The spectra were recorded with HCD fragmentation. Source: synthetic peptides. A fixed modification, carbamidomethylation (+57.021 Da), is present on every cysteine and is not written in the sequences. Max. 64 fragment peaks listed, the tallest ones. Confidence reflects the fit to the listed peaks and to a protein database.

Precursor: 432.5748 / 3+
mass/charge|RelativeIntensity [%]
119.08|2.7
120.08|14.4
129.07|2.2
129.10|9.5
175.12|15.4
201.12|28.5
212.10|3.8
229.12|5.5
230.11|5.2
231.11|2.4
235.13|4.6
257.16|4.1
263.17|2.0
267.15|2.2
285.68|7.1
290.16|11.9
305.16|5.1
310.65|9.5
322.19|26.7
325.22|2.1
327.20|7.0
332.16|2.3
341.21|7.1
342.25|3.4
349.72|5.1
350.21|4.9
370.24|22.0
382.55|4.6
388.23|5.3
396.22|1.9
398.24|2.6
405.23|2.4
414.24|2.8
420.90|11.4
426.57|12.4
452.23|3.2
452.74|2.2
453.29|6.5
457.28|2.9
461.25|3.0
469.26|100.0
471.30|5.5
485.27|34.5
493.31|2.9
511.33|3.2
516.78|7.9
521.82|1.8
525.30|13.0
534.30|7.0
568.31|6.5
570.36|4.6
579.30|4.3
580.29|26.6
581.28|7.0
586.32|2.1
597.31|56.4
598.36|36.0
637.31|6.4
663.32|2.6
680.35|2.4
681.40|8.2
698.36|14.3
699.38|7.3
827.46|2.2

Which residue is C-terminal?
It is arginine (R).

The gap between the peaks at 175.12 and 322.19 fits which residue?
The residue mass of phenylalanine (F) is 147.07, which matches the gap of 147.07.

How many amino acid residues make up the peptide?
Residue count: 11.

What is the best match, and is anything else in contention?
DIKGALTQFFR
ID confidence: high, 99%
Alternatives: none close

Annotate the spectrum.
120.08 is imm. F; 129.07 is internal GA; 175.12 is y1; 201.12 is a2; 212.10 is internal TQ-18; 229.12 is b2; 230.11 is internal TQ; 235.13 is y3^2; 257.16 is internal KGA; 305.16 is y2-17; 322.19 is y2; 370.24 is internal IKGA; 396.22 is b4-18; 405.23 is b8-18^2; 414.24 is b4; 426.57 is prec-18^3; 452.23 is y3-17; 457.28 is a5; 461.25 is y8-18^2; 469.26 is y3; 485.27 is b5; 525.30 is y9-18^2; 534.30 is y9^2; 570.36 is a6; 579.30 is y4-18; 580.29 is y4-17; 597.31 is y4; 598.36 is b6; 680.35 is y5-18; 698.36 is y5; 827.46 is b8

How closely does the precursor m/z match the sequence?
Computed m/z 432.5751, giving -0.6 ppm error.